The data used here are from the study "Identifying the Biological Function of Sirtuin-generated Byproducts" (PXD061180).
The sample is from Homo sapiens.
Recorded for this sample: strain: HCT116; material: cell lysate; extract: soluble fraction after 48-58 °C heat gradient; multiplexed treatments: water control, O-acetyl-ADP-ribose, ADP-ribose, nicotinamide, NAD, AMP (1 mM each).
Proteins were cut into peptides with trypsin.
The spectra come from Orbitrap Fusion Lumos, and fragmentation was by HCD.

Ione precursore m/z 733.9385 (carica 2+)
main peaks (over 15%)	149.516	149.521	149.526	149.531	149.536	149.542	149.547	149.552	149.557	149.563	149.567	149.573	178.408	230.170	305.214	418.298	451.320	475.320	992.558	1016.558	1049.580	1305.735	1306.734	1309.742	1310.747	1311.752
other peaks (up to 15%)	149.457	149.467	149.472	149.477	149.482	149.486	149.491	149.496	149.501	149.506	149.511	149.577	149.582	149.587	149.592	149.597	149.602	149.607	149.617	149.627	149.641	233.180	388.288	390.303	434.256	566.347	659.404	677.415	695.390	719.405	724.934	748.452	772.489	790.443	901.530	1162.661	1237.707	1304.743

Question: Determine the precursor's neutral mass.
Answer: It comes to 1465.862 Da, via (m/z − 1.00728) × 2.

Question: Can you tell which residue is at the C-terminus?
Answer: Residue: lysine (K).

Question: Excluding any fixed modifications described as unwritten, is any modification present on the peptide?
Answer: Yes, record a TMTpro tag on the N-terminus and a TMTpro tag on K8.

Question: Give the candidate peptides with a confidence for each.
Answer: (+304.21)-LGPSIEDK(+304.21)
Conf.: 0.99

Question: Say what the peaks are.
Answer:
mz,ion
305.21,intact tag
390.30,a1
418.30,b1
451.32,y1
475.32,b2
566.35,y2
659.40,b4
695.39,y3
724.93,precursor-H2O 2+
772.49,b5
901.53,b6
992.56,y6
1016.56,b7
1049.58,y7
Probably co-isolated: (+304.21)-EWVAPEK(+304.21) [z=2] - y3 677.42, b3 719.41, y4 748.45, b4 790.44